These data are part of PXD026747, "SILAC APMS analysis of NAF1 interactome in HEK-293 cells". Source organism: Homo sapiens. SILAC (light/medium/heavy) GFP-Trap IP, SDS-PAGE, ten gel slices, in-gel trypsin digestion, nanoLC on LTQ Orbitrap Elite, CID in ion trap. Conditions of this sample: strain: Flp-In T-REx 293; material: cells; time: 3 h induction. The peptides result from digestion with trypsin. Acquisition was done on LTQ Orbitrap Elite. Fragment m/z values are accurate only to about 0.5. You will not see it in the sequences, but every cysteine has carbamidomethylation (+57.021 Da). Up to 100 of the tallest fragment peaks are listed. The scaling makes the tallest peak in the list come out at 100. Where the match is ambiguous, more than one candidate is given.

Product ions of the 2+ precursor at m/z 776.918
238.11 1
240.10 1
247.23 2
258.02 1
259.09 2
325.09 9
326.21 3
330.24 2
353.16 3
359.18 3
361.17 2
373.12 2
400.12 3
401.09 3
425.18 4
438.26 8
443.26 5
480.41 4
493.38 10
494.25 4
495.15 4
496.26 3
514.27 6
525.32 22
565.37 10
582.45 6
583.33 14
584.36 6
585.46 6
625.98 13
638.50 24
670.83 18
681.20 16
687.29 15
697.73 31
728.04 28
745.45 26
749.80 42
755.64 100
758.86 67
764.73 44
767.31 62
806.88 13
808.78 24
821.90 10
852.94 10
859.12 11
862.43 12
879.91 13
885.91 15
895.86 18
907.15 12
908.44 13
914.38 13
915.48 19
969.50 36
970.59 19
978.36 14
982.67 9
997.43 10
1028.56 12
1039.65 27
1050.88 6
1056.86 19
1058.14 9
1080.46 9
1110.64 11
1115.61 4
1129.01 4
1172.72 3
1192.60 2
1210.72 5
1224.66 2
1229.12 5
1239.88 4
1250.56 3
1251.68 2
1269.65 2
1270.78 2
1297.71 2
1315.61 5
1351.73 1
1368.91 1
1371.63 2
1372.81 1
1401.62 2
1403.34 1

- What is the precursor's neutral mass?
  First m/z − 1.00728, then × 2: 1551.821 Da.

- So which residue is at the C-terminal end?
  Residue: arginine (R).

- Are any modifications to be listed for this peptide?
  Yes, list a heavy SILAC label on R16.

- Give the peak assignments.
  325.09	y3
425.18	b4-H2O
438.26	y4
443.26	b4
514.27	b5
525.32	y5
638.50	y6
745.45	b8
808.78	y8
895.86	y9
915.48	b10
982.67	y10
1028.56	b11
1039.65	y11
1110.64	y12
1115.61	b12
1210.72	b13-H2O
1239.88	y13
1315.61	b14

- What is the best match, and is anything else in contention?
  ALEEAGSSGILSLSGR(+6.02), probability 99%

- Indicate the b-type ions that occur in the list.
  b4, b5, b8, b10, b11, b12 and b14.

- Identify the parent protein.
  Leucine-rich repeat and calponin homology domain-containing protein 2 (LRCH2, Q5VUJ6), residues 83 to 98.

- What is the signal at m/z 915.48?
  m/z 915.48: b10, the first 10 residues (ALEEAGSSGI), charge 1+.